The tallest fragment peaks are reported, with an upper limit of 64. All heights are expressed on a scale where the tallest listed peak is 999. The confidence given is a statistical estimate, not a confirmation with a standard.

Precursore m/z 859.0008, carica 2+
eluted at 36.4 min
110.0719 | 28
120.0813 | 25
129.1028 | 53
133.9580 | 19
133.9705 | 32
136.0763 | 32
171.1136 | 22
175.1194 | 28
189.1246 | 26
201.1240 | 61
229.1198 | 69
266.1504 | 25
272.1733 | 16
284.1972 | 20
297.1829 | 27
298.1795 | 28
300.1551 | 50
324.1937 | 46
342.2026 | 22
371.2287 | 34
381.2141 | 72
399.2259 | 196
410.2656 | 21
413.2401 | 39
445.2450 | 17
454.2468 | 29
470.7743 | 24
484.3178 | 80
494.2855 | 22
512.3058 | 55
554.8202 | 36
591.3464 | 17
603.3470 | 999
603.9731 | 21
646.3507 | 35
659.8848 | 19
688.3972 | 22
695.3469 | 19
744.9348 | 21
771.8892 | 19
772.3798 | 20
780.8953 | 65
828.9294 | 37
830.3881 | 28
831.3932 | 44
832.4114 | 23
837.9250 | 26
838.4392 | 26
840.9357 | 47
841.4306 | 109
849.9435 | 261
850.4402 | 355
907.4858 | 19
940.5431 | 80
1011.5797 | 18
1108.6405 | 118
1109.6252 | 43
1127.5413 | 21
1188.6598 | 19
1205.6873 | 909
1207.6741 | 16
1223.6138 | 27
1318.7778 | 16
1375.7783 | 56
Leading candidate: EVIGLPPAPQMIKAPR - 99%
Mods: none
Calculated monoisotopic mass: 1715.9756 Da
Precursor mass error: +6.6 ppm
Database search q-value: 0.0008
Peptide ends: one end was not made by the enzyme
Order taken from the database: E1-V2, P9-A14
Peak labels:
110.0719 | 28 "none"
120.0813 | 25 "none"
129.1028 | 53 "none"
133.9580 | 19 "none"
133.9705 | 32 "none"
136.0763 | 32 "none"
171.1136 | 22 "internal-IG"
175.1194 | 28 "y1"
189.1246 | 26 "none"
201.1240 | 61 "a2"
229.1198 | 69 "b2"
266.1504 | 25 "internal-PPA"
272.1733 | 16 "y2"
284.1972 | 20 "internal-IGL"
297.1829 | 27 "none"
298.1795 | 28 "none"
300.1551 | 50 "none"
324.1937 | 46 "b3-H2O"
342.2026 | 22 "b3"
371.2287 | 34 "a4"
381.2141 | 72 "b4-H2O"
399.2259 | 196 "b4"
410.2656 | 21 "none"
413.2401 | 39 "none"
445.2450 | 17 "none"
454.2468 | 29 "none"
470.7743 | 24 "y8²⁺"
484.3178 | 80 "a5"
494.2855 | 22 "none"
512.3058 | 55 "b5"
554.8202 | 36 "y10²⁺"
591.3464 | 17 "b6-H2O"
603.3470 | 999 "y11²⁺"
603.9731 | 21 "none"
646.3507 | 35 "none"
659.8848 | 19 "y12²⁺"
688.3972 | 22 "y13²⁺"
695.3469 | 19 "none"
744.9348 | 21 "y14²⁺"
771.8892 | 19 "none"
772.3798 | 20 "none"
780.8953 | 65 "none"
828.9294 | 37 "none"
830.3881 | 28 "none"
831.3932 | 44 "none"
832.4114 | 23 "none"
837.9250 | 26 "none"
838.4392 | 26 "none"
840.9357 | 47 "none"
841.4306 | 109 "none"
849.9435 | 261 "none"
850.4402 | 355 "none"
907.4858 | 19 "none"
940.5431 | 80 "y8"
1011.5797 | 18 "y9"
1108.6405 | 118 "y10"
1109.6252 | 43 "none"
1127.5413 | 21 "none"
1188.6598 | 19 "y11-NH3"
1205.6873 | 909 "y11"
1207.6741 | 16 "none"
1223.6138 | 27 "none"
1318.7778 | 16 "y12"
1375.7783 | 56 "y13"

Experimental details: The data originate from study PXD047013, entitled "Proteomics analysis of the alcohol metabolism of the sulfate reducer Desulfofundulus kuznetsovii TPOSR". Material from Desulfofundulus sp. TPOSR was analysed. The sample: strain: TPOSR (DSM 110707); genome: GCF_011393055.1; material: cells; treatment: lactate (20 mM) as electron donor; time: mid-exponential phase. Proteolysis was carried out with trypsin. These are HCD spectra acquired on Orbitrap Exploris 480.